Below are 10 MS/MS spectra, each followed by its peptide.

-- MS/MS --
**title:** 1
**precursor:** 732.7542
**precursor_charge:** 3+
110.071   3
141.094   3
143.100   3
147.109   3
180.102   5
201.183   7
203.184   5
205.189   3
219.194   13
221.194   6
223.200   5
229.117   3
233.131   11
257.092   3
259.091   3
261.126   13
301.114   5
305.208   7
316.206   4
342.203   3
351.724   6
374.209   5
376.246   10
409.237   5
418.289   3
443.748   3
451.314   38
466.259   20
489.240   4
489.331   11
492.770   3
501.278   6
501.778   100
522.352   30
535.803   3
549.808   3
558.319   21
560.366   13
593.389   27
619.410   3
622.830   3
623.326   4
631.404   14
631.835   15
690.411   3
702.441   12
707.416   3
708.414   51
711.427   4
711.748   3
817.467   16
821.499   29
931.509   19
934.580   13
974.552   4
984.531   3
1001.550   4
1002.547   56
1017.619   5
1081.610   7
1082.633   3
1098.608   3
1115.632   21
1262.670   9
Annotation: 451.314: y1; 522.352: y2; 593.389: y3; 708.414: y4; 821.499: y5; 934.580: y6; 1081.610: y7; 376.246: b1; 489.331: b2; 560.366: b3; 631.404: b4; 702.441: b5; 817.467: b6; 931.509: b7; 1002.547: b8; 1115.632: b9; 1262.670: b10; 690.411: y4-H2O; 1017.619: y7-CH4SO; 984.531: b8-H2O; 1098.608: b9-NH3; 974.552: a8; 229.117: internal LD; 233.131: internal LM(ox)-CO; 261.126: internal LM(ox); 301.114: internal ADN; 342.203: internal LLD; 374.209: internal LM(ox)L; 305.208: tag ion
Peptide: (itraq8)-ALAAADNALM(ox)LLDAAK(itraq8)
How sure: 0.99
Calculated monoisotopic mass: 2195.2445 Da

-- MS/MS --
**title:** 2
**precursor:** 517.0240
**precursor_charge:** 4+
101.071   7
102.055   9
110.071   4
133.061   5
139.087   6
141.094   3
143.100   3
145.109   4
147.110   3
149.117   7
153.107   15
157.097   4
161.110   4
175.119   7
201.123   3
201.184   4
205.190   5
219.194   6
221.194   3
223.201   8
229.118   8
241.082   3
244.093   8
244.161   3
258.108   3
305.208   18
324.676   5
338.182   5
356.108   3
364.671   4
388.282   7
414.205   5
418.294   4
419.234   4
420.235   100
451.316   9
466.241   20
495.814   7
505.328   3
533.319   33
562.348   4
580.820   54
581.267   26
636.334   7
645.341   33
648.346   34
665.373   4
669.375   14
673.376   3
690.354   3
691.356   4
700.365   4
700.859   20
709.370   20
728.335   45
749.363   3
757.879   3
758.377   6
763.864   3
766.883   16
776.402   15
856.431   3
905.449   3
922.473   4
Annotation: 175.119: y1; 338.182: y2; 466.241: y3; 581.267: y4; 728.335: y5; 364.671: y5++; 580.820: y6++; 645.341: y7++; 709.370: y8++; 766.883: y9++; 420.235: b1; 533.319: b2; 648.346: b3; 776.402: b4; 905.449: b5; 669.375: b6++; 636.334: y7-H2O++; 700.365: y8-H2O++; 700.859: y8-NH3++; 757.879: y9-H2O++; 758.377: y9-NH3++; 505.328: a2; 201.123: internal ID-CO; 229.118: internal ID; 244.093: internal DQ; 258.108: internal QE; 562.348: internal EK(itraq8); 101.071: imm(Q); 102.055: imm(E)
Peptide: (itraq8)-DIDQEK(itraq8)FDQYR
How sure: 0.99
Calculated monoisotopic mass: 2064.0737 Da

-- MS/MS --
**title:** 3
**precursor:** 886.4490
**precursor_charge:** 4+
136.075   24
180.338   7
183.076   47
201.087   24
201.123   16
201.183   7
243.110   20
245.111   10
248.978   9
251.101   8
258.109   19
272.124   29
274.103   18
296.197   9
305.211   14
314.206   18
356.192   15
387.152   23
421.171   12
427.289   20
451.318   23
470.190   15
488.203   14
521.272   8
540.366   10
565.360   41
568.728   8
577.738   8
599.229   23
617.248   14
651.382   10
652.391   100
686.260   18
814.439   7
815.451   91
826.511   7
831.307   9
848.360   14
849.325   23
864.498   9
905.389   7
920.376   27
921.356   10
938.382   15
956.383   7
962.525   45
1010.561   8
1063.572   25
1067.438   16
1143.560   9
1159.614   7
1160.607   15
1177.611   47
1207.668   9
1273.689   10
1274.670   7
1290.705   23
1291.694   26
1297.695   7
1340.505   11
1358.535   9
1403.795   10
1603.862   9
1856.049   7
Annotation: 451.318: y1; 565.360: y2; 652.391: y3; 815.451: y4; 962.525: y5; 1063.572: y6; 1177.611: y7; 1290.705: y8; 1403.795: y9; 201.087: b2; 272.124: b3; 387.152: b4; 488.203: b5; 617.248: b6; 938.382: b9; 1358.535: b13; 1159.614: y7-H2O; 1160.607: y7-NH3; 1273.689: y8-NH3; 183.076: b2-H2O; 470.190: b5-H2O; 599.229: b6-H2O; 686.260: b7-H2O; 849.325: b8-H2O; 920.376: b9-H2O; 1067.438: b10-H2O; 1340.505: b13-H2O; 201.123: internal LS; 243.110: internal NQ; 251.101: internal SY; 258.109: internal AAD; 274.103: internal SAD; 296.197: internal LLS-H2O; 314.206: internal LLS; 356.192: internal INQ; 421.171: internal FSAD; 427.289: internal LLSL; 136.075: imm(Y); 305.211: tag ion
Peptide: (ac)-SAADTESYAFSADINQLLSLIINTFYSNK(itraq8)
How sure: 0.99
Calculated monoisotopic mass: 3541.7771 Da

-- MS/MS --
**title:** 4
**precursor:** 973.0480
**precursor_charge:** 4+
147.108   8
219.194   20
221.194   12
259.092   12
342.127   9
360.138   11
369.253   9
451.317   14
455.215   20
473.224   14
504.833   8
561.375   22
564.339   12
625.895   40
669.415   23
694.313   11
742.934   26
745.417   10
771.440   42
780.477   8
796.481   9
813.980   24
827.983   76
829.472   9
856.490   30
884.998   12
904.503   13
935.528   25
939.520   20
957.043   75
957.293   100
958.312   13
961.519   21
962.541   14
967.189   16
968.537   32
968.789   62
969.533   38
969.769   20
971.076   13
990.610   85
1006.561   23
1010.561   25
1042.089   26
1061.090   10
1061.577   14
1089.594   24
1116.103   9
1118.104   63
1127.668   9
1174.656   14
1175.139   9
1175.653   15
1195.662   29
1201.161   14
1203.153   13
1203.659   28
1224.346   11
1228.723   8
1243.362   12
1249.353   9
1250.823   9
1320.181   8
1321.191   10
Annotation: 451.317: y1; 780.477: y4; 990.610: y6; 1127.668: y7; 564.339: y7++; 1228.723: y8; 745.417: y10++; 939.520: y14++; 1010.561: y16++; 1061.090: y17++; 1089.594: y18++; 1118.104: y19++; 1174.656: y20++; 1203.153: y21++; 1320.181: y23++; 369.253: b1++; 504.833: b4++; 561.375: b5++; 625.895: b6++; 669.415: b7++; 742.934: b8++; 771.440: b9++; 827.983: b10++; 856.490: b11++; 884.998: b12++; 935.528: b13++; 1006.561: b15++; 1042.089: b16++; 967.189: b23+++; 962.541: b14-NH3++; 957.043: precursor-CH4SO++++; 968.537: precursor-H2O++++; 968.789: precursor-NH3++++; 957.293: precursor-CH4SO++++ iso1; 1203.659: y21++ iso1
Peptide: (itraq8)-K(itraq8)ASLLESM(ox)GLGGTAAAFAVNFTHPIETVK(itraq8)
How sure: 0.99
Calculated monoisotopic mass: 3888.1587 Da

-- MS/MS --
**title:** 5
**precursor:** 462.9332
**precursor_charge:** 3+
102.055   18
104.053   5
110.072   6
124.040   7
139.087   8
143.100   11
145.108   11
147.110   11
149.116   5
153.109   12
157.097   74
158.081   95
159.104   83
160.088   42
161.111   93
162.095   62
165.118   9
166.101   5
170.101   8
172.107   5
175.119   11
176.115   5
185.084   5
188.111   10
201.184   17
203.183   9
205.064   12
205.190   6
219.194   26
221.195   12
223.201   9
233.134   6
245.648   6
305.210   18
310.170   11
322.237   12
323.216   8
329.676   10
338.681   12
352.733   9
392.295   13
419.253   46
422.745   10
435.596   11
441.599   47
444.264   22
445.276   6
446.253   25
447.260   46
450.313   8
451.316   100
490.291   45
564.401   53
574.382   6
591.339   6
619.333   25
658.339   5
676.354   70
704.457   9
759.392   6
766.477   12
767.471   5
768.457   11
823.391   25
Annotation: 451.316: y1; 564.401: y2; 768.457: y4; 419.253: b1; 490.291: b2; 619.333: b3; 676.354: b4; 823.391: b5; 704.457: y4-CH4SO; 658.339: b4-H2O; 759.392: b5-CH4SO; 591.339: a3; 441.599: precursor-CH4SO+++; 102.055: imm(E); 104.053: imm(M); 305.210: tag ion
Peptide: (itraq8)-NAEGM(ox)LK(itraq8)
How sure: 0.99
Calculated monoisotopic mass: 1385.7798 Da

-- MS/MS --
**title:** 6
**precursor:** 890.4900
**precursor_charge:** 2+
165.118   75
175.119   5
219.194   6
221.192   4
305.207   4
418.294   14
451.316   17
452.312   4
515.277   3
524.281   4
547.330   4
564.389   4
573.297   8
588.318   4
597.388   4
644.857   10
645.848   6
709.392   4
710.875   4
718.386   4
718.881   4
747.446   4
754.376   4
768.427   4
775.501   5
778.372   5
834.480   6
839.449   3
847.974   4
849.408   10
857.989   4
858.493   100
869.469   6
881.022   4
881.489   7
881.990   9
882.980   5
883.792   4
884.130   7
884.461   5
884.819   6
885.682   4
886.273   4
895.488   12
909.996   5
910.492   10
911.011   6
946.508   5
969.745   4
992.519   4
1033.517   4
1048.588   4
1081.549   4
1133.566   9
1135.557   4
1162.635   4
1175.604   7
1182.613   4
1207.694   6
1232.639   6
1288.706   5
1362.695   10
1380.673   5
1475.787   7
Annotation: 175.119: y1; 573.297: y5; 1033.517: y9; 1362.695: y12; 418.294: b1; 547.330: b2; 747.446: b4; 1207.694: b8; 858.493: precursor-CH4SO++; 881.489: precursor-H2O++; 881.990: precursor-NH3++
Peptide: (itraq8)-IESILM(ox)SLPETAR
How sure: 0.90
Calculated monoisotopic mass: 1778.9755 Da

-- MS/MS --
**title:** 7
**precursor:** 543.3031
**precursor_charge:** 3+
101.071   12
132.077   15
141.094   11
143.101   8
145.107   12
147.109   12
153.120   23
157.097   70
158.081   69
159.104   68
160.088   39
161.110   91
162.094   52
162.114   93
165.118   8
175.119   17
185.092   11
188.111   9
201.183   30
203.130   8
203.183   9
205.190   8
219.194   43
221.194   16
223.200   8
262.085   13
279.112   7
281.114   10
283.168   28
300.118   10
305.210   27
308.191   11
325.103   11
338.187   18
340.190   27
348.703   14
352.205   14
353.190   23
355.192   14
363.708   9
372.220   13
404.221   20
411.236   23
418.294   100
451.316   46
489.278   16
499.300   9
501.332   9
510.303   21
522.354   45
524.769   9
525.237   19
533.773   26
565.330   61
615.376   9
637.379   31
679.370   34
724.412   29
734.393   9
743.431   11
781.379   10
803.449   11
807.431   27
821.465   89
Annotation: 451.316: y1; 522.354: y2; 637.379: y3; 724.412: y4; 821.465: y5; 411.236: y5++; 355.192: y7+++; 418.294: b1; 565.330: b2; 679.370: b3; 807.431: b4; 803.449: y5-H2O; 501.332: b2-CH4SO; 615.376: b3-CH4SO; 743.431: b4-CH4SO; 300.118: internal PSD; 101.071: imm(Q); 305.210: tag ion
Peptide: (itraq8)-LM(ox)NQPSDAK(itraq8)
How sure: 0.99
Calculated monoisotopic mass: 1626.8861 Da

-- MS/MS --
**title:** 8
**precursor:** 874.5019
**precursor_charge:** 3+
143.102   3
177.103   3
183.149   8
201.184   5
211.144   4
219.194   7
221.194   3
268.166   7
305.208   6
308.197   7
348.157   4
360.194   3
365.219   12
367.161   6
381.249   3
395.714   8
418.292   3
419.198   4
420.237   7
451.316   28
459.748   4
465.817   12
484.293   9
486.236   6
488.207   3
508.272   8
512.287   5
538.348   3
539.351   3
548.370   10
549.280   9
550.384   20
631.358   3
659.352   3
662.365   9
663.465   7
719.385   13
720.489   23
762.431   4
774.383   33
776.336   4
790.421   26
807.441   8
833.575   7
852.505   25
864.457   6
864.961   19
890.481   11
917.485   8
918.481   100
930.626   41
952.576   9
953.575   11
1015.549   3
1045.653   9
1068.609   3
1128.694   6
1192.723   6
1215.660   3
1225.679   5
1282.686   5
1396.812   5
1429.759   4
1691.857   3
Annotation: 451.316: y1; 550.384: y2; 663.465: y3; 720.489: y4; 833.575: y5; 930.626: y6; 465.817: y6++; 1045.653: y7; 1192.723: y8; 1396.812: y10; 852.505: y13++; 420.237: b1; 549.280: b2; 662.365: b3; 719.385: b4; 790.421: b5; 918.481: b6; 1225.679: b9; 1282.686: b10; 1429.759: b11; 1691.857: b13; 762.431: a5; 890.481: a6; 183.149: internal PL-CO; 211.144: internal PL; 268.166: internal PLG; 308.197: internal PPL; 365.219: internal PPLG; 381.249: internal PLGL; 512.287: internal PPLGF; 659.352: internal PPLGFF
Peptide: (itraq8)-DELGAQPPLGFFDPLGLVK(itraq8)
How sure: 0.99
Calculated monoisotopic mass: 2620.4726 Da

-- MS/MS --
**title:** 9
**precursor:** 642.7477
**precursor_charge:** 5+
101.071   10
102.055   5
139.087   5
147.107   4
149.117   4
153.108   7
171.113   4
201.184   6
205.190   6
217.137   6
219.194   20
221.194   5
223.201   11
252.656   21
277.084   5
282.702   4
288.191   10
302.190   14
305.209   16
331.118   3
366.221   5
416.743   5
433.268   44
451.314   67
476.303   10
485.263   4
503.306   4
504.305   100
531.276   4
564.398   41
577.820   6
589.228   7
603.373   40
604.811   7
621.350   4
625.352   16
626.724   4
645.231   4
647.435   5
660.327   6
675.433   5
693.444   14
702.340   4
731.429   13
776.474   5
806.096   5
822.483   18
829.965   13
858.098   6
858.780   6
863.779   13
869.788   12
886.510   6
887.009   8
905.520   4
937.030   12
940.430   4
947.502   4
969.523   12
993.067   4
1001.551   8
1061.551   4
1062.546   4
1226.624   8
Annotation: 451.314: y1; 564.398: y2; 282.702: y2++; 693.444: y3; 822.483: y4; 969.523: y5; 485.263: y5++; 1226.624: y7; 829.965: y8++; 886.510: y9++; 937.030: y10++; 1001.551: y11++; 869.788: y16+++; 433.268: b1; 504.305: b2; 603.373: b3; 731.429: b4; 947.502: b6; 1061.551: b7; 675.433: y3-H2O; 905.520: y5-CH4SO; 604.811: y7-H2O++; 171.113: internal AV; 277.084: internal M(ox)E; 647.435: internal TLK(itraq8); 776.474: internal ETLK(itraq8); 101.071: imm(Q); 102.055: imm(E); 305.209: tag ion; 887.009: y9++ iso1; 1062.546: b7 iso1
Peptide: (itraq8)-QAVQTDNFETLK(itraq8)EQM(ox)EELK(itraq8)
How sure: 0.99
Calculated monoisotopic mass: 3208.7054 Da

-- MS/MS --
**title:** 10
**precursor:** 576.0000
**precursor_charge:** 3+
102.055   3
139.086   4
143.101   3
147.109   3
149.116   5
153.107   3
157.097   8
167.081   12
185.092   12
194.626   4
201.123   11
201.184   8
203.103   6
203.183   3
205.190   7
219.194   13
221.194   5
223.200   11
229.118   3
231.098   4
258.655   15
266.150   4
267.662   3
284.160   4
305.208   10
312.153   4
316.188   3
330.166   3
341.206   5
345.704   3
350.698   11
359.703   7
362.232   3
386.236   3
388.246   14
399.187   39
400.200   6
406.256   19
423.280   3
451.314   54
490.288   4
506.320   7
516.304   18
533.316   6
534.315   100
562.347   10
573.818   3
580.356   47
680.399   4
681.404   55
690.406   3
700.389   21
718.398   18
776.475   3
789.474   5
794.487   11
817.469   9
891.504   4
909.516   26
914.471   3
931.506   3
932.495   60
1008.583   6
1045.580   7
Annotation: 451.314: y1; 580.356: y2; 681.404: y3; 341.206: y3++; 794.487: y4; 909.516: y5; 1008.583: y6; 406.256: b1; 534.315: b2; 718.398: b4; 817.469: b5; 932.495: b6; 1045.580: b7; 562.347: y2-H2O; 776.475: y4-H2O; 891.504: y5-H2O; 516.304: b2-H2O; 700.389: b4-H2O; 506.320: a2; 690.406: a4; 789.474: a5; 157.097: internal PS-CO; 167.081: internal PS-H2O; 185.092: internal PS; 201.123: internal DL-CO; 203.103: internal TE-CO; 229.118: internal DL; 231.098: internal TE; 266.150: internal PSV-H2O; 284.160: internal PSV; 312.153: internal DLT-H2O; 330.166: internal DLT; 399.187: internal PSVD; 102.055: imm(E); 305.208: tag ion
Peptide: (itraq8)-TQPSVDLTEK(itraq8)
How sure: 0.99
Calculated monoisotopic mass: 1724.9770 Da

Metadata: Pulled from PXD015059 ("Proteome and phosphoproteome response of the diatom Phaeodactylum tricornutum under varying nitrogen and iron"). The specimen is from Phaeodactylum tricornutum. Enzymatic digestion was performed using trypsin. Spectra from LTQ Orbitrap Velos.